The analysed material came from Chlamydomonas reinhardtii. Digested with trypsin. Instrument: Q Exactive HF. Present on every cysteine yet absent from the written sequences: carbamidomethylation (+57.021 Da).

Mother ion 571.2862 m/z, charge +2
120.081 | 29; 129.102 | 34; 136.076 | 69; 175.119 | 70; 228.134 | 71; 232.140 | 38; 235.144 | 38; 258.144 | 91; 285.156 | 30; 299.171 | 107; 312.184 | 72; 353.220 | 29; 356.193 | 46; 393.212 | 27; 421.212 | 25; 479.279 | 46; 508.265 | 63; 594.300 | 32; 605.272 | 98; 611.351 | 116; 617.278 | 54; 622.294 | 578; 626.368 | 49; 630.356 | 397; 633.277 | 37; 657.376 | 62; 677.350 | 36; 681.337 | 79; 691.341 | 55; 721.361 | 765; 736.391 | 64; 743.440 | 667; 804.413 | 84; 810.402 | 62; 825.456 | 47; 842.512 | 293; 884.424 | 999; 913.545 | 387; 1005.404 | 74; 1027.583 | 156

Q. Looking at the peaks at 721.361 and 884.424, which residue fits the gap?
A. Gap of 163.063 observed, consistent with residue mass 163.063 for tyrosine (Y).

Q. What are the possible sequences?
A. SGLYVNFEGR - confident, 99%

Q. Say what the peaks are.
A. 120.08 immonium F, 136.08 immonium Y, 175.12 y1, 232.14 y2, 258.14 b3, 393.21 a4, 421.21 b4, 605.27 y5-17, 622.29 y5, 721.36 y6, 884.42 y7
Apparently also in the isolation window: INAVLGSLPTR (2+), giving 228.13 b2, 299.17 b3, 630.36 y6, 743.44 y7, 842.51 y8, 913.55 y9, 1027.58 y10